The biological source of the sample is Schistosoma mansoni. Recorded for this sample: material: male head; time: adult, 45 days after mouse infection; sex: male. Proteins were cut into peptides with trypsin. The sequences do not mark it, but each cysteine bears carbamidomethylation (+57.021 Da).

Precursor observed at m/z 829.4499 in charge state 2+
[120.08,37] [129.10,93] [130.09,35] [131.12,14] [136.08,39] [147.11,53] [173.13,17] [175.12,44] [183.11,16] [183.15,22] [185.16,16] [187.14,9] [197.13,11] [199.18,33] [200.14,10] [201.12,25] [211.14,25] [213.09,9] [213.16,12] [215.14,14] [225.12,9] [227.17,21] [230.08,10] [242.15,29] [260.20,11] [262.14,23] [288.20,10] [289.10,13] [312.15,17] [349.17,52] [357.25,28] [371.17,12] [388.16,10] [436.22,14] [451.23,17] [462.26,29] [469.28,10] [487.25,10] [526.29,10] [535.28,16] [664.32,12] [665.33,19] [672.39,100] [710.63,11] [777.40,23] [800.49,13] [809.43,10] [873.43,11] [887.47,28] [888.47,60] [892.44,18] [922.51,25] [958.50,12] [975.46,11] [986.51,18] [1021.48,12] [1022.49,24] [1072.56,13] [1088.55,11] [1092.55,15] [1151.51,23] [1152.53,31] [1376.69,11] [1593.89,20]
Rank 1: KAGGLGQM(ox)NIPLLSDK [probable]
Modifications: oxidation on M8
Mass error: -1.0 ppm
Share of listed intensity explained: 34%
Bonds covered: 7 of 15
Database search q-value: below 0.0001
Order not shown by the fragments: K1-A2, G3-N9, P11-L12
Ions assigned: 672.39 = y6 | 129.10 = y1-H2O | 147.11 = y1 | 349.17 = y3 | 130.09 = y1-NH3 | 462.26 = y4 | 922.51 = b10-CH4SO | 262.14 = y2 | 986.51 = b10 | 183.11 = b2-NH3 | 873.43 = b9 | 526.29 = int. PLLSD | 809.43 = b9-CH4SO | 200.14 = b2